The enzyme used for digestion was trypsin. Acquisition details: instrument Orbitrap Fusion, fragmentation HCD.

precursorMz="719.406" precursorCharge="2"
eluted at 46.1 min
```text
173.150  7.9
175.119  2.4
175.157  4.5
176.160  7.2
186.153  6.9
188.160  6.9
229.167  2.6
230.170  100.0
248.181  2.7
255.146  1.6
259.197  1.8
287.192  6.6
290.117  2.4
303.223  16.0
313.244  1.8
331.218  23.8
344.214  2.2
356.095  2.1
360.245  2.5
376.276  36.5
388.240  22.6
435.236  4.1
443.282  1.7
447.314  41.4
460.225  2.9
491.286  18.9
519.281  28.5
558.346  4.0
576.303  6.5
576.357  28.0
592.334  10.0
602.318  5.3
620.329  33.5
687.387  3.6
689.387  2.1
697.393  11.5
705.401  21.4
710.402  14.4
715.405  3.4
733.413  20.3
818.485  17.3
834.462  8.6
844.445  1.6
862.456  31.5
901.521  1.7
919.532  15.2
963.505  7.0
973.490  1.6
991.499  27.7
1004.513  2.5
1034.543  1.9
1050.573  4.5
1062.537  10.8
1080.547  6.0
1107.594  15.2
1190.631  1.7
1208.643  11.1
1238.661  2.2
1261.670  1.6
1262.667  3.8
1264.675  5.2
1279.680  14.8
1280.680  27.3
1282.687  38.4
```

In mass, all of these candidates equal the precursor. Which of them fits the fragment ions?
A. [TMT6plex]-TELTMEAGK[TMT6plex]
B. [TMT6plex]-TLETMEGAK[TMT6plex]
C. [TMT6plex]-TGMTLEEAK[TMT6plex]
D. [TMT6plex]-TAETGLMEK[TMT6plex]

[TMT6plex]-TGMTLEEAK[TMT6plex], choice C.

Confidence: 99%
Explained peaks: 376.276 [y1], 447.314 [y2], 576.357 [y3], 705.401 [y4], 818.485 [y5], 919.532 [y6], 1050.573 [y7], 1107.594 [y8], 331.218 [b1], 388.240 [b2], 519.281 [b3], 620.329 [b4], 733.413 [b5], 862.456 [b6], 991.499 [b7], 1062.537 [b8], 558.346 [y3-H2O], 687.387 [y4-H2O], 901.521 [y6-H2O], 602.318 [b4-H2O], 715.405 [b5-H2O], 844.445 [b6-H2O], 973.490 [b7-H2O], 303.223 [a1], 360.245 [a2], 491.286 [a3], 592.334 [a4], 834.462 [a6], 963.505 [a7], 1034.543 [a8], 710.402 [p-H2O++], 290.117 [GMT internal], 230.170 [tag ion]